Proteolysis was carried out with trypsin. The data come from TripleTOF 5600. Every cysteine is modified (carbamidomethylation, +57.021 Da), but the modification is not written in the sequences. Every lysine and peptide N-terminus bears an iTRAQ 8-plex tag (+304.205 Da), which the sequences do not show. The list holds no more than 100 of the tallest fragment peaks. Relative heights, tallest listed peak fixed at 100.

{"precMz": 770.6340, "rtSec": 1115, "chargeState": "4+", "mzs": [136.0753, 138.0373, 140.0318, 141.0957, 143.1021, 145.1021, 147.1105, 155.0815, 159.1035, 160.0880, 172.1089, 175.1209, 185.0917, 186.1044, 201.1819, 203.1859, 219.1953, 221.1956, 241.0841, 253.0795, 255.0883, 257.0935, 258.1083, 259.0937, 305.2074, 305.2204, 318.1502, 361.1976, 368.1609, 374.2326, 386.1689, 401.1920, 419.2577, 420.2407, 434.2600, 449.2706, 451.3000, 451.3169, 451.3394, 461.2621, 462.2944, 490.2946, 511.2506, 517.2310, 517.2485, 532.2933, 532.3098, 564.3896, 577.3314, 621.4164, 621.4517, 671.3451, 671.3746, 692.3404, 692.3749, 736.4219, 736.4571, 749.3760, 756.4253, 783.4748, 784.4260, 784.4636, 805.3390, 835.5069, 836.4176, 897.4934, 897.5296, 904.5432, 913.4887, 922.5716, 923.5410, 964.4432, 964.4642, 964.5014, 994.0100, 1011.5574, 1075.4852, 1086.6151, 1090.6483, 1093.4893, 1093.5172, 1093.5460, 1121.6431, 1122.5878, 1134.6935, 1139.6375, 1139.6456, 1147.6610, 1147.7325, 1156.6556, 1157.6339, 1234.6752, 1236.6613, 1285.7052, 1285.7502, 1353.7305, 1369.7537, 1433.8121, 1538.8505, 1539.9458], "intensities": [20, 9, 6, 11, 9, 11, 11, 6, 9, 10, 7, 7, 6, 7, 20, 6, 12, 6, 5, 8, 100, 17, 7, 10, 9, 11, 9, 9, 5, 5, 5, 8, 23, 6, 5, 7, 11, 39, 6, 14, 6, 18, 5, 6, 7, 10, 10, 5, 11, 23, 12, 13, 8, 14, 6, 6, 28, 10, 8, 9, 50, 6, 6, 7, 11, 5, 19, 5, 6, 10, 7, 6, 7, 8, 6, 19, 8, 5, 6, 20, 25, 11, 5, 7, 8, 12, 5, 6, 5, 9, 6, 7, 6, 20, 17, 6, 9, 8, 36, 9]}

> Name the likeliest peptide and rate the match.
NASN(deam)GSQEPSSNPGYAQYSVDGLK
Confidence in the match: very likely

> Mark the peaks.
451.3169 is y1, 621.4164 is y3, 736.4571 is y4, 835.5069 is y5, 994.0100 is y16²⁺, 419.2577 is b1, 490.2946 is b2, 577.3314 is b3, 692.3404 is b4, 749.3760 is b5, 836.4176 is b6, 964.4642 is b7, 1093.5172 is b8, 904.5432 is y6-H2O, 1075.4852 is b8-H2O, 462.2944 is a2, 386.1689 is int. PSSN, 136.0753 is imm. Y

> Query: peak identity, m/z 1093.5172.
The m/z 1093.5172 peak is b8, meaning the first 8 residues (NASNGSQE), charge 1+.

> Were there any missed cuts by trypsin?
Missed sites: 0.

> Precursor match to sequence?
m/z (calc) = 770.6321; error = +2.5 ppm.

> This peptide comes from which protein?
Replication protein A C-terminal domain-containing protein (Ahy_B06g085469, A0A444YUM3), residues 193 to 216.